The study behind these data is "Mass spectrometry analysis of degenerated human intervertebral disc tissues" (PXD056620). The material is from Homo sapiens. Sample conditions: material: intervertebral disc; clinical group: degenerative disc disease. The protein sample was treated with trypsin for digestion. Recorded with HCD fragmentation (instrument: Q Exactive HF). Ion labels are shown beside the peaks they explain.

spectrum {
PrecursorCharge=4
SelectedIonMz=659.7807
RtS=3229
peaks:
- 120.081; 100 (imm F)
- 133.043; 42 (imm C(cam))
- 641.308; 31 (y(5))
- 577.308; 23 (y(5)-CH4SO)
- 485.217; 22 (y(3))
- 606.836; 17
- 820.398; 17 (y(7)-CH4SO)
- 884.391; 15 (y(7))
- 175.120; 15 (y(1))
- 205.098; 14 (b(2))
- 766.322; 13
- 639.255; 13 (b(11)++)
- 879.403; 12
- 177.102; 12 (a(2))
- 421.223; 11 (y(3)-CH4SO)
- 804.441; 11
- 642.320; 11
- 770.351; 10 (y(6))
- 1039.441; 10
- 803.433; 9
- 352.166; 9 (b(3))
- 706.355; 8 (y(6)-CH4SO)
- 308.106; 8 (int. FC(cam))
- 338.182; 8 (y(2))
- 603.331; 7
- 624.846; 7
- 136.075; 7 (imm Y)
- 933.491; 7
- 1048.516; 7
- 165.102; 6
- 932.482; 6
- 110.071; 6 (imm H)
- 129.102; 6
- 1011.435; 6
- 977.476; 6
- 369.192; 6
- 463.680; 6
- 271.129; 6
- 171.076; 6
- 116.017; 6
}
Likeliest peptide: FGFC(cam)PMAAHEEIC(cam)TTNEGVM(ox)YR [very likely]
Modified residues: carbamidomethylation on C4, carbamidomethylation on C13 and oxidation on M20 | Formula: C112H166N30O36S4 | Intensity explained: 68% | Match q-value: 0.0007 | Protein match: Fibronectin (FN1, P02751) | Location: 458-479 | Organism: Homo sapiens | Residues whose order the peaks leave open: F1-G2, C4-E11, I12-T15, G18-V19